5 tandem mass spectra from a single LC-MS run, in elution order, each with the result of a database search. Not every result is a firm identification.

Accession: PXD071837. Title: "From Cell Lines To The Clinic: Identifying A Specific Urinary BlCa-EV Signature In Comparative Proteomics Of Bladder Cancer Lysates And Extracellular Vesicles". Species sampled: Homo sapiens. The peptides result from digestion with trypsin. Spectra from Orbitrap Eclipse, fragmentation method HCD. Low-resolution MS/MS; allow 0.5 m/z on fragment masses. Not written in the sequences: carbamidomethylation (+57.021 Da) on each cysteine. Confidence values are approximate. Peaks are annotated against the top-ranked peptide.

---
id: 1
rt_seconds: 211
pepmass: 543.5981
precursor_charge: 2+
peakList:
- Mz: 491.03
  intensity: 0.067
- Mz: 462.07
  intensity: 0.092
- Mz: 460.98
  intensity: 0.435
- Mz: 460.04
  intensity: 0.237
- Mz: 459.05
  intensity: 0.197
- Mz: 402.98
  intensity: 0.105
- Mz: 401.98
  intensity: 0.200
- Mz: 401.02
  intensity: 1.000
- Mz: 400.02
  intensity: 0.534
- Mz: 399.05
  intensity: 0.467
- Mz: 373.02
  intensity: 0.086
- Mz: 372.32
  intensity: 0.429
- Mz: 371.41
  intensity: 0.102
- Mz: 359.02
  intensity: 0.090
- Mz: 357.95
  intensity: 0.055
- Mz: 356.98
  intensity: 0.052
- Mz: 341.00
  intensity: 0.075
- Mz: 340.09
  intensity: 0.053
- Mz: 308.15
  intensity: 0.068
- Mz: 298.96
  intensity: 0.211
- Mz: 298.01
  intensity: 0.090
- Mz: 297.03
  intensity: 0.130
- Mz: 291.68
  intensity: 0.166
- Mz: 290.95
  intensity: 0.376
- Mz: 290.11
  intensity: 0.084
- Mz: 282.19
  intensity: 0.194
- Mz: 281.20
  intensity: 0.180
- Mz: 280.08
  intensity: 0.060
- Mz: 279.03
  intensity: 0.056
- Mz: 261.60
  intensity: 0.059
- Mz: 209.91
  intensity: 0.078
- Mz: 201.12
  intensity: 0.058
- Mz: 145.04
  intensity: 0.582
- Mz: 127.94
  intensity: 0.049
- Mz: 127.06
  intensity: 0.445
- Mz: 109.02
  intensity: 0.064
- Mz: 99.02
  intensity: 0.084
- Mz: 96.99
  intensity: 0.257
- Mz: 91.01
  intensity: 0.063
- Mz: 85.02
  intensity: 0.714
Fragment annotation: -
What it could be: not identified
Observed mass: 1085.182 Da

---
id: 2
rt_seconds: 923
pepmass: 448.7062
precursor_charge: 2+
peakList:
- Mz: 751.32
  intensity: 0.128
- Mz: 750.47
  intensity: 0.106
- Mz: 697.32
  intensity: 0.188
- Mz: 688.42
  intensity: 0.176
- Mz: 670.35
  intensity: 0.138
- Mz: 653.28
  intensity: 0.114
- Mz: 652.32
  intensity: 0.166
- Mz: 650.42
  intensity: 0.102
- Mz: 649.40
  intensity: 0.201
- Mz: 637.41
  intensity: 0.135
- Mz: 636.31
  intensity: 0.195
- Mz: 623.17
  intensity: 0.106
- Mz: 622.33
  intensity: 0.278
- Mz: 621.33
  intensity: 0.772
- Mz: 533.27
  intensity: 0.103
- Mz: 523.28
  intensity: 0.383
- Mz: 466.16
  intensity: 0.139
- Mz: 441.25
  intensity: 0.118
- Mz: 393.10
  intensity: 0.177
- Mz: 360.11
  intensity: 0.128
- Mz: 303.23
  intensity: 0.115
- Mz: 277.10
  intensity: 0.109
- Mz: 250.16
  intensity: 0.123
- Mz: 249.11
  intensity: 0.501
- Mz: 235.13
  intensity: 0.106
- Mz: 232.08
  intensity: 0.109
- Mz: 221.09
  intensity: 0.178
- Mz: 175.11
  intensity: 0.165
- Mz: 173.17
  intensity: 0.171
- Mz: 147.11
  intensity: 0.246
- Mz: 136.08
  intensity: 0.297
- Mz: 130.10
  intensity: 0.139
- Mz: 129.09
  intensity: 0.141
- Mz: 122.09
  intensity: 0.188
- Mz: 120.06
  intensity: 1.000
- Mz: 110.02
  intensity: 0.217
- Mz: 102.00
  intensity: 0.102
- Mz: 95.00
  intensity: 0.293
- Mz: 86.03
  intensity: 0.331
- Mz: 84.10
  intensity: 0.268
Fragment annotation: -
What it could be: unidentified
Observed mass: 895.398 Da

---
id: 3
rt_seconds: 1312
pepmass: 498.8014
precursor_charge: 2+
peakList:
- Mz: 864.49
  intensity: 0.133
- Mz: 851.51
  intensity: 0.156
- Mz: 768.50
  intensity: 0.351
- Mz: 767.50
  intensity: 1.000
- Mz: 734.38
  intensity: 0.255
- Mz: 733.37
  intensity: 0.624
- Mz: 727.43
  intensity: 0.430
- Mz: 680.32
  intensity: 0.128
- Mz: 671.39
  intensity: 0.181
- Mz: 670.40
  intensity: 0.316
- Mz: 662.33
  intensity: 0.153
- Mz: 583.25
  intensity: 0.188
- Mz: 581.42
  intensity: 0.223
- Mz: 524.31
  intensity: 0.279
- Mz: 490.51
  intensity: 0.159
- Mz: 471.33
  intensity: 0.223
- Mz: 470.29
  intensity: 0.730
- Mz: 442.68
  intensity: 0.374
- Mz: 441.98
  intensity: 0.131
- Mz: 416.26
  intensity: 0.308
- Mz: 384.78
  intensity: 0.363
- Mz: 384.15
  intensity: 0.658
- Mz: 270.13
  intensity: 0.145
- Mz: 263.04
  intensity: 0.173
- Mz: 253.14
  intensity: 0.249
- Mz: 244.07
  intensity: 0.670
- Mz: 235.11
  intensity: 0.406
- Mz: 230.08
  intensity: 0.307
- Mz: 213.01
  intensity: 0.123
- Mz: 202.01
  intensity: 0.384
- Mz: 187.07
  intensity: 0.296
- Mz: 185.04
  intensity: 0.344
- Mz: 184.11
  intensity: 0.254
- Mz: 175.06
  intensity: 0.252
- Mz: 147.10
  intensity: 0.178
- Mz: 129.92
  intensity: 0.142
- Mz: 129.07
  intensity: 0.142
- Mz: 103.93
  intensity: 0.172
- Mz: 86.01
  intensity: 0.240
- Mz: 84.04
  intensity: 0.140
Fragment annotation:
* 175.06 = y1
* 416.26 = y3
* 727.43 = y6
* 442.68 = y7^2
* 270.13 = b2
* 581.42 = b5
* 253.14 = b2-17
What it could be:
1) LRPVDQLR (65%)
Observed mass: 995.588 Da

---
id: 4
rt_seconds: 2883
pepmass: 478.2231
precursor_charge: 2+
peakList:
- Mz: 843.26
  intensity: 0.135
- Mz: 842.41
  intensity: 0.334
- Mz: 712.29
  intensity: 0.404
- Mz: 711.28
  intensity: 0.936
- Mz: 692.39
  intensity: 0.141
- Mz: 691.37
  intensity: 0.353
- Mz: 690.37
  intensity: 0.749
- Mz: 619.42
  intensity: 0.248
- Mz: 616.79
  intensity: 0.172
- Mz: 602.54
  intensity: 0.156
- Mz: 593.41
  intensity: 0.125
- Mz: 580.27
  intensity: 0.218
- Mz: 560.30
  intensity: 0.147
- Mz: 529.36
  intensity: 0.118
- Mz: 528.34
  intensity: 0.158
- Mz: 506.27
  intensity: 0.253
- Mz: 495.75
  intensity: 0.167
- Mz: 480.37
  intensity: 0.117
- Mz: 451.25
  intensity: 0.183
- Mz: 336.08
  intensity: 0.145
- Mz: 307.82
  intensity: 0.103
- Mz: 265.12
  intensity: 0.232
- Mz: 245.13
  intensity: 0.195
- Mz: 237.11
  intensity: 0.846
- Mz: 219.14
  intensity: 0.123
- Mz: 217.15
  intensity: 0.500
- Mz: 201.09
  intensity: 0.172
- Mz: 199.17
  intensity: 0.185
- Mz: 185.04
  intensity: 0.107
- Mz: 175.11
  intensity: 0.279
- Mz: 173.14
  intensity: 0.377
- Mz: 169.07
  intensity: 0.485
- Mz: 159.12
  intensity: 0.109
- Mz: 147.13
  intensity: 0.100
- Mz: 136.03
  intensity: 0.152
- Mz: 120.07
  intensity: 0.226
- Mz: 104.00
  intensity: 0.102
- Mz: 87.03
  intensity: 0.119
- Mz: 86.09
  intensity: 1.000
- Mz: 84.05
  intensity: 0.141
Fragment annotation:
* 175.11 = y1
* 451.25 = y3
* 580.27 = y4
* 711.28 = y5
* 842.41 = y6
* 245.13 = b2
* 217.15 = a2
* 104.00 = imm M
* 120.07 = imm F
* 712.29 = y5 M+1
* 843.26 = y6 M+1
What it could be:
1) IMMEFER (90%)
Formula: C41H66N10O12S2
Precursor mass error: +1.4 ppm
Intensity explained: 32%
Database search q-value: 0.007
Taxon: Homo sapiens
Observed mass: 954.432 Da

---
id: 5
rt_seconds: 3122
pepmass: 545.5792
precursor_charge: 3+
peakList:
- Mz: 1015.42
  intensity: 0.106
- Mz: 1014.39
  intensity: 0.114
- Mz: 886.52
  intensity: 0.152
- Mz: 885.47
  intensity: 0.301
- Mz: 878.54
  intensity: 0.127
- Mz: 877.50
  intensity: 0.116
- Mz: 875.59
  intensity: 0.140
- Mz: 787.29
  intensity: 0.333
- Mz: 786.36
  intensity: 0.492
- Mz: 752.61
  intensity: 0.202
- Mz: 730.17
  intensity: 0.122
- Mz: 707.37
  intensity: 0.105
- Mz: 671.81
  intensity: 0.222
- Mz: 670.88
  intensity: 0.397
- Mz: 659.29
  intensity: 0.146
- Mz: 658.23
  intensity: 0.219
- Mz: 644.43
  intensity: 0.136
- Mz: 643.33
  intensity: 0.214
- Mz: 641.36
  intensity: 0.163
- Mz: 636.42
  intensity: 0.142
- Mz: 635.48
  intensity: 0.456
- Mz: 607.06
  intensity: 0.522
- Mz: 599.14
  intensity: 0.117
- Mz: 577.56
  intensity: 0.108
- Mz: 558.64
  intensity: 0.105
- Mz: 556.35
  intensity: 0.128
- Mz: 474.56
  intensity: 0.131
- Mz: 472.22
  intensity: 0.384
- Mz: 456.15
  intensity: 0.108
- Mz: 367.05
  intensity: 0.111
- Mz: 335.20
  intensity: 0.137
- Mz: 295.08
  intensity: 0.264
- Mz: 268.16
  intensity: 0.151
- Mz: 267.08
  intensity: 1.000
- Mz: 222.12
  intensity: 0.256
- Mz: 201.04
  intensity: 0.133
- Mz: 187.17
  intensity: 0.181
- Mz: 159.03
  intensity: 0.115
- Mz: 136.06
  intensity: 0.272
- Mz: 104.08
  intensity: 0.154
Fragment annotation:
* 295.08 = y5^2
* 472.22 = b5
* 658.23 = b7
* 607.06 = b12-18^2
What it could be:
1) SPSEAADEVCALEEK (35%)
Observed mass: 1633.716 Da